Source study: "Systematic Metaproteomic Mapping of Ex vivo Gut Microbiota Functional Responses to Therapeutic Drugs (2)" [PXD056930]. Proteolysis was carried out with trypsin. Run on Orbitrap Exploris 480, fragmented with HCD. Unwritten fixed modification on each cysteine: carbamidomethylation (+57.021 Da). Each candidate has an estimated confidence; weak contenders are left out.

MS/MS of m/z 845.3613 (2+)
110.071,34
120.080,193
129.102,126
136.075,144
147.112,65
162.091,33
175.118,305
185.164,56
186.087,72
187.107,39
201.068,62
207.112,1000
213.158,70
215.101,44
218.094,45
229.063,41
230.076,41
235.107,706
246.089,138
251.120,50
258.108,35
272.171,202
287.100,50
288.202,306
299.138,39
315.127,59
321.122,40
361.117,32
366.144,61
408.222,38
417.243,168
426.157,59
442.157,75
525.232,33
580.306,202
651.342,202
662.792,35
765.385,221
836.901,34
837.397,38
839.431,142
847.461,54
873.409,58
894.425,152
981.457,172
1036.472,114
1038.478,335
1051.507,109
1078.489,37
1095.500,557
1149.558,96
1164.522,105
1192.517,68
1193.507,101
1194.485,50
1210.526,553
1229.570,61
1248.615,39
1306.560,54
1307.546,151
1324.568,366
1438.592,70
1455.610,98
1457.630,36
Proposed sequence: SFMNN[Deamidated]GGSENAYEIR
How sure: confident, 99%
Molecular formula: C70H104N20O27S; Precursor mass error: -1.2 ppm; Cleavages seen: 13 of 14; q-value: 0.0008
Labelled peaks:
110.071,34 ?
120.080,193 Imm-F
129.102,126 ?
136.075,144 Imm-Y
147.112,65 ?
162.091,33 ?
175.118,305 y1
185.164,56 ?
186.087,72 NA internal
187.107,39 ?
201.068,62 ?
207.112,1000 a2
213.158,70 ?
215.101,44 ?
218.094,45 MN-CO internal
229.063,41 ?
230.076,41 NN[Deamidated] internal
235.107,706 b2
246.089,138 MN internal
251.120,50 ?
258.108,35 ?
272.171,202 ?
287.100,50 ?
288.202,306 y2
299.138,39 ?
315.127,59 ENA internal
321.122,40 ?
361.117,32 MNN[Deamidated] internal
366.144,61 b3
408.222,38 ?
417.243,168 y3
426.157,59 ?
442.157,75 ?
525.232,33 ?
580.306,202 y4
651.342,202 y5
662.792,35 y12²⁺
765.385,221 y6
836.901,34 ?
837.397,38 ?
839.431,142 ?
847.461,54 ?
873.409,58 ?
894.425,152 y7
981.457,172 y8
1036.472,114 ?
1038.478,335 y9
1051.507,109 ?
1078.489,37 ?
1095.500,557 y10
1149.558,96 ?
1164.522,105 ?
1192.517,68 y11-H2O
1193.507,101 y11-NH3
1194.485,50 ?
1210.526,553 y11
1229.570,61 ?
1248.615,39 ?
1306.560,54 y12-H2O
1307.546,151 y12-NH3
1324.568,366 y12
1438.592,70 y13-NH3
1455.610,98 y13
1457.630,36 ?